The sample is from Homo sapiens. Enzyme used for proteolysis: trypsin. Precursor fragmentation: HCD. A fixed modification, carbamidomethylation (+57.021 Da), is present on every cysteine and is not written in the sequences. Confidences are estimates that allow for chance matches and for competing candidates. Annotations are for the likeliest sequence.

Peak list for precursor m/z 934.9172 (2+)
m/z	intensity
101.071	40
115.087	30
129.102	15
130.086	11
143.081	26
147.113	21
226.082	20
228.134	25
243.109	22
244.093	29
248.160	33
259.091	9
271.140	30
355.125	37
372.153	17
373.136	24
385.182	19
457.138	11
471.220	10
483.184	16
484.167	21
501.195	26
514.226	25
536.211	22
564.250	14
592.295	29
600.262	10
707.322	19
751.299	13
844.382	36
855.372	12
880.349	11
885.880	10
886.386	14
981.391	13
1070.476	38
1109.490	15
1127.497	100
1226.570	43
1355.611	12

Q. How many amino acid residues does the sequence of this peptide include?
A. Its length is 16 residues.

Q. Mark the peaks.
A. 147.113 is y1 +K; 248.160 is y2 +T; 592.295 is y5 +SQE; 707.322 is y6 +D; 844.382 is y7 +H; 1070.476 is y9 +PE; 1127.497 is y10 +G; 564.250 is y10^2; 1226.570 is y11 +V; 1355.611 is y12 +E; 143.081 is b1 +[+43.0058]-V; 271.140 is b2 +Q; 385.182 is b3 +N; 514.226 is b4 +E; 129.102 is y1-18; 130.086 is y1-17; 1109.490 is y10-18; 855.372 is y15-17^2; 115.087 is a1; 226.082 is internal NE-18; 243.109 is internal QN; 244.093 is internal NE; 259.091 is internal EE; 355.125 is internal NEE-18; 372.153 is internal QNE; 373.136 is internal NEE; 501.195 is internal QNEE; 101.071 is immonium Q

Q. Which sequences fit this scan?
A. {"[+43.0058]-VQNEEVGPEHDSQETK": "confident"}